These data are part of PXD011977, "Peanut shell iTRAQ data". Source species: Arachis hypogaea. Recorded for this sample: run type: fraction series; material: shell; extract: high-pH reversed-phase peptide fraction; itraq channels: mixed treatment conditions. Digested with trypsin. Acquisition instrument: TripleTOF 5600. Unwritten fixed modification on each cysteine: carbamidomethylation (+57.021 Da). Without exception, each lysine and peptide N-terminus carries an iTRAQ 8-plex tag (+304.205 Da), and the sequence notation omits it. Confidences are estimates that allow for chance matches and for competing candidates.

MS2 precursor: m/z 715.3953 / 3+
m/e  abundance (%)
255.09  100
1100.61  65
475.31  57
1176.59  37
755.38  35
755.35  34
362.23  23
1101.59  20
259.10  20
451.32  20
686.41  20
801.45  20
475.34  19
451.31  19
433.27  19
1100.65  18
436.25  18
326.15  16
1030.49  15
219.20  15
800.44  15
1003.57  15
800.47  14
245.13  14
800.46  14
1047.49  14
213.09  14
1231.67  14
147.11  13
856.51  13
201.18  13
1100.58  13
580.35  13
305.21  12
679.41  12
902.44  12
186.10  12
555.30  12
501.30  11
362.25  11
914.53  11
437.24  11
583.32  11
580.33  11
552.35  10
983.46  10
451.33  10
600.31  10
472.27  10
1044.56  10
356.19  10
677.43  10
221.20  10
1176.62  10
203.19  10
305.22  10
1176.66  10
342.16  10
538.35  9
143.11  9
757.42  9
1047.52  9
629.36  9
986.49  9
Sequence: GIPNNLMPFVQQVAVGR (confident, 99%)
Precursor mass error: -11.1 ppm
Intensity explained: 26%
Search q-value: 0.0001
Precursor neutral mass: 2143.164 Da
Assignments: {"internal PNN": 326.15, "b1": 362.23, "b2": 475.31, "y5": 501.30, "internal PFVQQ": 600.31, "y6": 629.36, "b4": 686.41, "y7": 757.42, "b5": 800.46, "y8": 856.51, "y9": 1003.57, "b7": 1044.56, "y10": 1100.61, "y11": 1231.67}